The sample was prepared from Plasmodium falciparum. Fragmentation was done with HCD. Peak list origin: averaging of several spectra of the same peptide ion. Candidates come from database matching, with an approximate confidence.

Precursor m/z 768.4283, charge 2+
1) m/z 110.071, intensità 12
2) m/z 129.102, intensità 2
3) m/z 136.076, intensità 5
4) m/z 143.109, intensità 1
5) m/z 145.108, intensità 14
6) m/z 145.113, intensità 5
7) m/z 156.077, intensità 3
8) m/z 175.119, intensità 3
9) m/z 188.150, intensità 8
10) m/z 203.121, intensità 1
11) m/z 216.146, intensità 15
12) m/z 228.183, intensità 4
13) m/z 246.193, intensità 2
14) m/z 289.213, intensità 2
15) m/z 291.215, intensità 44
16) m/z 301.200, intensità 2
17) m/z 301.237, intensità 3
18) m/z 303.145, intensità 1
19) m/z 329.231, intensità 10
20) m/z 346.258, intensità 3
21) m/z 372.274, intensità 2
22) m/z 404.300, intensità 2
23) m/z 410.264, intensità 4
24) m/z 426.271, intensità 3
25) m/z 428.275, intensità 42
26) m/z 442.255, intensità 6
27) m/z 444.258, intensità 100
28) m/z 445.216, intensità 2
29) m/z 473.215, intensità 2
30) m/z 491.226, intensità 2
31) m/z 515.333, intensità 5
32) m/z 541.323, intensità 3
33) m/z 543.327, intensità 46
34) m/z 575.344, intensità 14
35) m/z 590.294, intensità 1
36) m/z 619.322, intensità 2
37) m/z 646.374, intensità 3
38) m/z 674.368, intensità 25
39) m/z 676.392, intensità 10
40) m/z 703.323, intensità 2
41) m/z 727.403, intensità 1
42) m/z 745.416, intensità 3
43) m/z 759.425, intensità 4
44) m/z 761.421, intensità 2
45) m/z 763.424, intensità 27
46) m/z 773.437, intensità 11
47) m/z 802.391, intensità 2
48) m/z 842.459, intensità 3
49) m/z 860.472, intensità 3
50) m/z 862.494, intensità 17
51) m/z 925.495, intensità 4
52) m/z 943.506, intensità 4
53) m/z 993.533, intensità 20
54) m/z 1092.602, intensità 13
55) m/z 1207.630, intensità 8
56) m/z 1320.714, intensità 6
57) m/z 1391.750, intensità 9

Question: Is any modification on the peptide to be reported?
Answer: Yes, record an iTRAQ 4-plex tag on the N-terminus and an iTRAQ 4-plex tag on K11.

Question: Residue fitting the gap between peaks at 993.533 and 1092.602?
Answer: Subtraction gives 99.069, which matches the residue mass of valine (V) (99.068).

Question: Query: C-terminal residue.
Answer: Lysine [K].

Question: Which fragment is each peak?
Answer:
imm. H: 110.071
whole tag: 145.108
a1+: 188.150
b1+: 216.146
y1+: 291.215
a2+: 301.237
b2+: 329.231
y2-H2O+: 410.264
y2+: 428.275
b3+: 444.258
internal DVMV: 445.216
internal STFH: 473.215
a4+: 515.333
b4+: 543.327
y3+: 575.344
a5+: 646.374
b5+: 674.368
y4+: 676.392
y5-H2O+: 745.416
precursor-H2O++: 759.425
y5+: 763.424
b6+: 773.437
b7-H2O+: 842.459
b7+: 860.472
y6+: 862.494
b8-H2O+: 943.506
y7+: 993.533
y8+: 1092.602
y9+: 1207.630
y10+: 1320.714

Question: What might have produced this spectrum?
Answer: [+144.1021]-ALDVMVSTFHK[+144.1021] - almost certain, 99%

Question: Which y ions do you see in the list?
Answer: y1, y2, y3, y4, y5, y6, y7, y8, y9 and y10.